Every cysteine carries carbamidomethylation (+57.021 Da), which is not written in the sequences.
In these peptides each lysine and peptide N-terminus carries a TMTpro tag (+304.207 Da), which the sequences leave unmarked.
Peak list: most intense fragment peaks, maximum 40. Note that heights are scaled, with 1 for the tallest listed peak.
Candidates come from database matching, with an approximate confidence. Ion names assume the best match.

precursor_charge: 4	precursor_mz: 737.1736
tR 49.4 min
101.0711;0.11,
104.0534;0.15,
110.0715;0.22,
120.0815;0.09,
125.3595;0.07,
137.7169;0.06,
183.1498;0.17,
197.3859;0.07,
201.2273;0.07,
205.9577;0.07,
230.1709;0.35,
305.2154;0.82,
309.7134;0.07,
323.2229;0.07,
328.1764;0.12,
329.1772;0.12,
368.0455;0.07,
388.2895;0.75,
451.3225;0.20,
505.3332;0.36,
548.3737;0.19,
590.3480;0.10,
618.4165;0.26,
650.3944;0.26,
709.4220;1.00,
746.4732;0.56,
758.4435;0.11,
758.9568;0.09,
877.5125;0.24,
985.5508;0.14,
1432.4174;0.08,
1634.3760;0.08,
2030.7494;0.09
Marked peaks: 305.2154 = cleaved tag, 746.4732 = b4, 505.3332 = b2, 618.4165 = b3, 877.5125 = b5, 451.3225 = y1, 548.3737 = y2, 104.0534 = immonium M, 985.5508 = y15^2, 758.4435 = y11^2, 101.0711 = immonium Q
Top candidate: SLLQMVPLDEGTSERPLQVPK
Confidence in the match: 90%
Elemental formula: C118[13C]14H223N29[15N]4O39S
Explained intensity: 43%
Backbone bonds with an ion: 8 of 20
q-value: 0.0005
Protein: Inositol polyphosphate 5-phosphatase OCRL (Ocrl, Q6NVF0)
Order taken from the database: S1-L2, P7-E10, G11-V19

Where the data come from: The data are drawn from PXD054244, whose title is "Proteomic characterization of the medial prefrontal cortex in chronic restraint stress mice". The material is from Mus musculus. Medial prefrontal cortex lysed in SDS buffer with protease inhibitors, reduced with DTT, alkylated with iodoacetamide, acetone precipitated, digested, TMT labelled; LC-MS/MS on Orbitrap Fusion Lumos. The sample: material: medial prefrontal cortex. Proteolysis was carried out with trypsin. These spectra were measured on Orbitrap Fusion Lumos.